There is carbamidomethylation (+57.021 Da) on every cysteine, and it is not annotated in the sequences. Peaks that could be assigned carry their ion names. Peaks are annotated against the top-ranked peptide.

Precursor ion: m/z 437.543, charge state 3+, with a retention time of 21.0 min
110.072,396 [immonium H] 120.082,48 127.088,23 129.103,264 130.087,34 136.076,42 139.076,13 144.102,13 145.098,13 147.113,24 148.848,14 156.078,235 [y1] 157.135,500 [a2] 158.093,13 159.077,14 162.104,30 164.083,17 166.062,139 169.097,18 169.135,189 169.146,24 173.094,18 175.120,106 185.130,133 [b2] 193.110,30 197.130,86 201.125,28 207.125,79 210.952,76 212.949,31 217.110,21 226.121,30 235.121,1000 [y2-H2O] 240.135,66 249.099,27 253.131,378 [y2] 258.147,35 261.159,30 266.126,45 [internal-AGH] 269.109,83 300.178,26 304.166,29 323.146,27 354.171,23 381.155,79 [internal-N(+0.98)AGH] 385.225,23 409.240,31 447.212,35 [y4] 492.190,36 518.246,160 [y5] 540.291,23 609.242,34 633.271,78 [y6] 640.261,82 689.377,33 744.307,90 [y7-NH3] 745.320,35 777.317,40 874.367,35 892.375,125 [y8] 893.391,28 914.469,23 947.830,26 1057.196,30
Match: LAPHMQN(+0.98)AGHPH
Confidence in the match: 0.98
Also possible: nothing close
Modified residues: deamidation on N7
Calculated mass: 1309.5986 Da
Intensity explained: 59%
Protein: LIM domain kinase 2 (LIMK2, P53671)
Measured neutral mass: 1309.607 Da
Order not fixed by the main ion series: L1-A2, P3-H4, M5-Q6, G9-H10

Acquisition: The sample was taken from Homo sapiens. Fragmented by HCD.